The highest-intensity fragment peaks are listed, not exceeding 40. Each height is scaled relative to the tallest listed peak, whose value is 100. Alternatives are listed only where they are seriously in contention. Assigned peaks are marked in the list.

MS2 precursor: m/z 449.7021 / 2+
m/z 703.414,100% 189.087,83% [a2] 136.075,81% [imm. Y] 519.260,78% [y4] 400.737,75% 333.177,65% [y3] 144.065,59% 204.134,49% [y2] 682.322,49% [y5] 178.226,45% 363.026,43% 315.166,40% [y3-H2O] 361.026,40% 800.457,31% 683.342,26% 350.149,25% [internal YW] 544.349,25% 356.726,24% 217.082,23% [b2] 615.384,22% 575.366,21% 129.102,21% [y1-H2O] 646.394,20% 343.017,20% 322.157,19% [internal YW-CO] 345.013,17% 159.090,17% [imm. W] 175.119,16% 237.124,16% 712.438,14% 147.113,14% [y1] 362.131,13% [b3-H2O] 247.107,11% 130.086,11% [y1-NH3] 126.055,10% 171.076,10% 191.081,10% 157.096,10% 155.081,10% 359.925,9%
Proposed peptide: DTYWEGK
P(correct): 0.99
Mods: none
Chemical formula: C41H55N9O14
Monoisotopic mass: 897.3868 Da
Precursor error: +3.1 ppm
Bonds covered: 5 of 6
From protein: Uncharacterized protein (I4F81_008067, A0ACC3C5U3)
Residues: 52-58

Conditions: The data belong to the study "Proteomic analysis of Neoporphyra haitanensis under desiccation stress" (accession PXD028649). The sample analysed here came from Pyropia haitanensis. The study asks how the intertidal red alga Neoporphyra haitanensis responds at the protein level to desiccation and rehydration cycling. Thalli were air-dried to set relative water contents and then rehydrated. These runs compare fully hydrated thalli with thalli dried to 5% relative water content, using label-free proteomics. Recorded for this sample: material: thalli; treatment: hydrated (control). enzyme=trypsin. Data were collected with HCD fragmentation on Orbitrap Fusion Lumos.